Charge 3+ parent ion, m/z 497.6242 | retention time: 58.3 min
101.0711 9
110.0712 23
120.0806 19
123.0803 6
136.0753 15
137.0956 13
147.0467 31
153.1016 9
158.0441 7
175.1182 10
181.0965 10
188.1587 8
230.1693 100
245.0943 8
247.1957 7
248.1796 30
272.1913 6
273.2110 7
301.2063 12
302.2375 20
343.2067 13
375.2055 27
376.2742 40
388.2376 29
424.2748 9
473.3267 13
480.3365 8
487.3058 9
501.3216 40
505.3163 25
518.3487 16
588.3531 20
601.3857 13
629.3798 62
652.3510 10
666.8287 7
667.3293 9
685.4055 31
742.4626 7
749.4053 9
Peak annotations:
376.2742	y1
505.3163	y2
652.3510	y3
749.4053	y4
375.2055	y4++
301.2063	b1
388.2376	b2
501.3216	b3
629.3798	b4
742.4626	b5
487.3058	y2-H2O
588.3531	y3-CH4SO
685.4055	y4-CH4SO
343.2067	y4-CH4SO++
273.2110	a1
473.3267	a3
601.3857	a4
101.0711	immonium Q
230.1693	cleaved tag
Call: (+229.16)-ASLQLPM(+15.99)EK(+229.16)
Conf.: near certain
Mods: a TMT 6/10/11-plex tag on the N-terminus, oxidation on M7 and a TMT 6/10/11-plex tag on K9
Monoisotopic mass: 1489.8580 Da
Matched intensity: 64%
Bonds covered: 8 of 8
Protein match: Transformation/transcription domain-associated protein (Trrap, A0A1D5RLL4)
Measured neutral mass: 1489.851 Da
Order taken from the database: none

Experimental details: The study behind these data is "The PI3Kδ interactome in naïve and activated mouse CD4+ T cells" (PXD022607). The sample is from Mus musculus. Conditions of this sample: material: CD4+ T cell blasts; extract: streptavidin affinity purification; mixed: p110δ-AviTag vs control pull-down, unstimulated vs TCR-stimulated. The digestion used trypsin. Fragmentation by HCD; spectra measured on Q Exactive Plus.